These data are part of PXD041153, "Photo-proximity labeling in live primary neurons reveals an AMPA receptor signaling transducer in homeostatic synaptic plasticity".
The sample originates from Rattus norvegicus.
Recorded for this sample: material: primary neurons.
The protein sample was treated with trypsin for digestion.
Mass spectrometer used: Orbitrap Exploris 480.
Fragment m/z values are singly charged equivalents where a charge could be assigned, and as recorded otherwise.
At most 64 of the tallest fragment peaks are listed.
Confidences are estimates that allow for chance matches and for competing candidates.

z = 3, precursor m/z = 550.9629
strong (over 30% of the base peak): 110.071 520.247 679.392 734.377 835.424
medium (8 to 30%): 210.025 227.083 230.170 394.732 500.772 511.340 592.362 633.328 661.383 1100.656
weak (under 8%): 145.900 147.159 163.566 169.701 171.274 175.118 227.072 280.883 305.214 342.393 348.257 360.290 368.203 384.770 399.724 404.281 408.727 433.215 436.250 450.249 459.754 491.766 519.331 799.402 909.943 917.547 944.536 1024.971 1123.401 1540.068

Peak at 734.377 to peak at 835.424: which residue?
The separation is 101.047, consistent with threonine (T) at residue mass 101.048.

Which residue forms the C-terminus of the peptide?
Arginine, i.e. R.

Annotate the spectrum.
y1	175.118
y5	433.215
y6	520.247
y7	633.328
y8	734.377
y9	835.424
b1	404.281
b3	592.362
b4	679.392
b5²⁺	408.727
b4-H2O	661.383
b5-H2O²⁺	399.724
b6-H2O²⁺	450.249
b7-H2O²⁺	500.772
imm(H)	110.071
intact tag	305.214

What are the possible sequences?
[+304.2071]-VSTSHTTISGGGSR - very strong, 99%